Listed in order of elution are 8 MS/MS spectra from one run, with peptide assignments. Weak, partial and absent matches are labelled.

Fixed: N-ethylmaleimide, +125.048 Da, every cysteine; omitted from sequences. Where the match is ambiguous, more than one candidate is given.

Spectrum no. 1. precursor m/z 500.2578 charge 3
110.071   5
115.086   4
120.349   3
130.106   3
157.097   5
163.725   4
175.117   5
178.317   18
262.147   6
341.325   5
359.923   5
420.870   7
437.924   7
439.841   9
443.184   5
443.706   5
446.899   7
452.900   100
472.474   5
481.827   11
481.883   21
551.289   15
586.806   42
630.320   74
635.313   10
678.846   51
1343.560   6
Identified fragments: 175.117 (y1) | 262.147 (y2) | 551.289 (y10 2+) | 586.806 (y11 2+) | 630.320 (y12 2+) | 678.846 (y13 2+) | 452.900 (y13 3+) | 115.086 (a2)
Peptide matches: {"AAPSASTPRPETASR": "90%"}
Bond coverage: 6 of 14; Residues the ladder does not order: S6-A13

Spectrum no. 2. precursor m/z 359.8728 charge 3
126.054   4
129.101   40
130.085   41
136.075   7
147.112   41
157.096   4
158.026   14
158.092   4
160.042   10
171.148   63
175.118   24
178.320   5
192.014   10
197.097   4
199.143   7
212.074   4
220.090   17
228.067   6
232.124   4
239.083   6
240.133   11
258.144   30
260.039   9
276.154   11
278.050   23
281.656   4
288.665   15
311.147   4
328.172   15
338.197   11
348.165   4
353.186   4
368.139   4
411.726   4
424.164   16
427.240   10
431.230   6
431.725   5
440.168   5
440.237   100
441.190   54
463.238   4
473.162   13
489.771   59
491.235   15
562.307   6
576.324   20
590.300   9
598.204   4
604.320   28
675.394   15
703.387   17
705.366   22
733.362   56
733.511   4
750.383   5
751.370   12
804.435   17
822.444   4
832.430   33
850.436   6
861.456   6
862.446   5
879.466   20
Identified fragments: 147.112 (y1) | 276.154 (y2) | 822.444 (y6) | 411.726 (y6 2+) | 879.466 (y7) | 440.237 (y7 2+) | 489.771 (y8 2+) | 199.143 (b2) | 129.101 (y1-H2O) | 130.085 (y1-NH3) | 258.144 (y2-H2O) | 804.435 (y6-H2O) | 861.456 (y7-H2O) | 862.446 (y7-NH3) | 431.230 (y7-H2O 2+) | 431.725 (y7-NH3 2+) | 171.148 (a2) | 157.096 (int. VG) | 328.172 (int. GNR) | 427.240 (int. VGNR) | 491.235 (int. GNRY) | 136.075 (imm(Y))
Peptide matches: {"VVGNRYLEK": "95%"}
Bond coverage: 5 of 8; Residues the ladder does not order: N4-L7

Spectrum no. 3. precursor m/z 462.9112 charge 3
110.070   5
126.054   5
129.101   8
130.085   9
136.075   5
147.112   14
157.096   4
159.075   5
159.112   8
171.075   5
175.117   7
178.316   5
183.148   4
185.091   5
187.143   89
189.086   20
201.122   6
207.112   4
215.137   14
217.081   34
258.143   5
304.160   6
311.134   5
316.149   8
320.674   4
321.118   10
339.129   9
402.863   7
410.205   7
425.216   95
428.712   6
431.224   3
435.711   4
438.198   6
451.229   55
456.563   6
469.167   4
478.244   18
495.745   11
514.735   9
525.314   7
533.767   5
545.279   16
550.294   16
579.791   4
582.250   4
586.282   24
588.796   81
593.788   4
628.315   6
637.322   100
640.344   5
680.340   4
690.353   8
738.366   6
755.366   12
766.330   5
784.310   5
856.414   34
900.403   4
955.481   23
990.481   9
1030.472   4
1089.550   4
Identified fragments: 147.112 (y1) | 431.224 (y7 2+) | 990.481 (y8) | 495.745 (y8 2+) | 1089.550 (y9) | 545.279 (y9 2+) | 588.796 (y10 2+) | 637.322 (y11 2+) | 425.216 (y11 3+) | 129.101 (y1-H2O) | 130.085 (y1-NH3) | 579.791 (y10-H2O 2+) | 628.315 (y11-H2O 2+) | 183.148 (a2) | 316.149 (int. SVE)
Peptide matches: {"LPSVESERDQVK": "95%"}
Bond coverage: 6 of 11; Residues the ladder does not order: S6-V11

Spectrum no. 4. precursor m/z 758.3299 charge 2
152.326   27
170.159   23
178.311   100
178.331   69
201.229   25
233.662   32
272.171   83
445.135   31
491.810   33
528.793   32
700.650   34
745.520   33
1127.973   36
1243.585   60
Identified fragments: no ion series assigned
Peptide matches: not identified

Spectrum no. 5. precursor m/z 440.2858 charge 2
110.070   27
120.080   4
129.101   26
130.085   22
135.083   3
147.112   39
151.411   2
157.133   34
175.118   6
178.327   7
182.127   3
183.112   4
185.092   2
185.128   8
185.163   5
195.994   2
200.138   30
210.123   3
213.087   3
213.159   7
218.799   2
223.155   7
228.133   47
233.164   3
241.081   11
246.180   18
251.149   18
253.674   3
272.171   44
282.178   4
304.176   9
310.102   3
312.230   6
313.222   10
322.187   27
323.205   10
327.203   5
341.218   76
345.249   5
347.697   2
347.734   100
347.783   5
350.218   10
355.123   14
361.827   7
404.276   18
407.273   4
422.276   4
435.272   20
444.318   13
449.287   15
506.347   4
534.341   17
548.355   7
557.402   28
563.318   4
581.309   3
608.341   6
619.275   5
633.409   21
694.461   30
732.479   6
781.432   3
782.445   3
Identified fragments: no ion series assigned
Peptide matches: none found

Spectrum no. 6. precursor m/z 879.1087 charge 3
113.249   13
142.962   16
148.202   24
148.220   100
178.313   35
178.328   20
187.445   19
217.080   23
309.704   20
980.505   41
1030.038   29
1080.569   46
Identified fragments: 980.505 (y18 2+) | 1030.038 (y19 2+) | 1080.569 (y20 2+) | 217.080 (b2)
Peptide matches: {"SESTATVNSTQSNRTPDASLQTVLK": "60%", "another sequence or form": "40%"}

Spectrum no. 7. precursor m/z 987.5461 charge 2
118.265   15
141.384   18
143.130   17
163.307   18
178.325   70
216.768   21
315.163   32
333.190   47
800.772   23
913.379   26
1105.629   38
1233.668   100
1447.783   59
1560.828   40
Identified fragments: 1105.629 (y11) | 1233.668 (y13) | 1447.783 (y15) | 315.163 (b3)
Peptide matches: {"NTVVLDVGATSTTATVVAVR": "60%", "another sequence or form": "40%"}

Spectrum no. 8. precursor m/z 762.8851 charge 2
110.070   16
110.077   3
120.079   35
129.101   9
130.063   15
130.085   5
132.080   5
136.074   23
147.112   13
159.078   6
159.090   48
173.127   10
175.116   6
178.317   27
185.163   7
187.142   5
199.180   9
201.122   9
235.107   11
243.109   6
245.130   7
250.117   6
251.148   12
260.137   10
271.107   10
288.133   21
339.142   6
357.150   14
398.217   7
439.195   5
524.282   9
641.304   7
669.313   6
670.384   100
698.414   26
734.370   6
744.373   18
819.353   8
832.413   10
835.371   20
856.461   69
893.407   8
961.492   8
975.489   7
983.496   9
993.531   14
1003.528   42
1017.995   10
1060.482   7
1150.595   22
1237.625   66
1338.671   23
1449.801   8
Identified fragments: 147.112 (y1) | 670.384 (y6) | 856.461 (y7) | 1003.528 (y8) | 1150.595 (y9) | 1237.625 (y10) | 1338.671 (y11) | 288.133 (b2) | 129.101 (y1-H2O) | 130.085 (y1-NH3) | 357.150 (b3-H2O) | 260.137 (a2) | 235.107 (int. SF) | 243.109 (int. NQ) | 524.282 (int. PNQAI) | 120.079 (imm(F)) | 159.090 (imm(W))
Peptide matches: {"WTSFFWPNQAIK": "99%"}
Bond coverage: 7 of 11; Residues the ladder does not order: P7-I11

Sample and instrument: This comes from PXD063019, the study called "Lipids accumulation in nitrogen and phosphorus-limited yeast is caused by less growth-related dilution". Organisms in this study: Yarrowia lipolytica and Rhodotorula toruloides. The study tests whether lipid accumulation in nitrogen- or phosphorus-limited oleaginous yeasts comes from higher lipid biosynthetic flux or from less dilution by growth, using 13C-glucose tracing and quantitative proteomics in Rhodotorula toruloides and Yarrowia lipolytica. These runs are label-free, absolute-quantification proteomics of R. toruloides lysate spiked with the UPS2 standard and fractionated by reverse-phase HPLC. Sample conditions: strain: IFO0880; material: cells; method: label-free data-dependent acquisition, Orbitrap Fusion Lumos. Proteolysis was carried out with trypsin. MS2 fragmentation method: HCD.